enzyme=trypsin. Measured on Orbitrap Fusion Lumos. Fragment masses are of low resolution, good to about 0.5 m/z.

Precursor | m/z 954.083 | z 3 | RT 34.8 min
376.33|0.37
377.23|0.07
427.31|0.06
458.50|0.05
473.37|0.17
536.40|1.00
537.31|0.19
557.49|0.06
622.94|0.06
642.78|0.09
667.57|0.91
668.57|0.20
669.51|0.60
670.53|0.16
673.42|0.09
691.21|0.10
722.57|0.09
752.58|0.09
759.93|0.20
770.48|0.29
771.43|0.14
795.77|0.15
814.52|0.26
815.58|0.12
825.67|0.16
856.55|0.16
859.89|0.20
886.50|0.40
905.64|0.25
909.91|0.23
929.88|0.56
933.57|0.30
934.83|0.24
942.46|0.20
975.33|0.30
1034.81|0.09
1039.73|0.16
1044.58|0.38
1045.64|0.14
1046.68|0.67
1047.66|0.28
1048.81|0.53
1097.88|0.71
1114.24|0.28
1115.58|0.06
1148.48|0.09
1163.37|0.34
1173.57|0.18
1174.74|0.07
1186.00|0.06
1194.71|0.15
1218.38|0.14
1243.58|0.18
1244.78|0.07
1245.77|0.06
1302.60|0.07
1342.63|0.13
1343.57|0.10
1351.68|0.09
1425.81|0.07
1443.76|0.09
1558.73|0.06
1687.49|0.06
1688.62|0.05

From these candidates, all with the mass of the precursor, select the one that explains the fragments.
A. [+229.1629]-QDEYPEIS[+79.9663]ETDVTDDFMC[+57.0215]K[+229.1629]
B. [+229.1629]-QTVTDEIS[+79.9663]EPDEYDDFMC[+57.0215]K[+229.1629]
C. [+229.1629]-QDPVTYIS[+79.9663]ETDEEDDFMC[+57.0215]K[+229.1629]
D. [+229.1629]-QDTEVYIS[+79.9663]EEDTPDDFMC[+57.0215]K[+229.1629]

Option C. Matched b and y ions per candidate: 12 for A, 7 for B, 19 for C and 9 for D.

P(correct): 0.95
Peak assignments:
- 536.40: y2
- 667.57: y3
- 1097.88: b16(2+)
- 1046.68: b7
- 669.51: b4
- 1048.81: b16-98(2+)
- 1044.58: y6
- 376.33: y1
- 1163.37: b17(2+)
- 975.33: b15-98(2+)
- 933.57: b6
- 770.48: b5
- 1047.66: b7+i
- 1114.24: b17-98(2+)
- 814.52: y4
- 859.89: b13-98(2+)
- 759.93: y10(2+)
- 668.57: y3+i
- 537.31: y2+i
- 1173.57: y7
- 473.37: b2
- 670.53: b4+i
- 1194.71: y17(2+)
- 795.77: b12-98(2+)
- 771.43: b5+i
- 1045.64: y6+i
- 1342.63: b9
- 815.58: y4+i
- 1343.57: b9+i
- 722.57: b10(2+)
- 752.58: b5-18
- 1443.76: b10
- 673.42: b10-98(2+)
- 1174.74: y7+i
- 1425.81: b10-18
- 1302.60: y8
- 377.23: y1+i
- 622.94: b9-98(2+)
- 1558.73: b11
- 1115.58: b8-98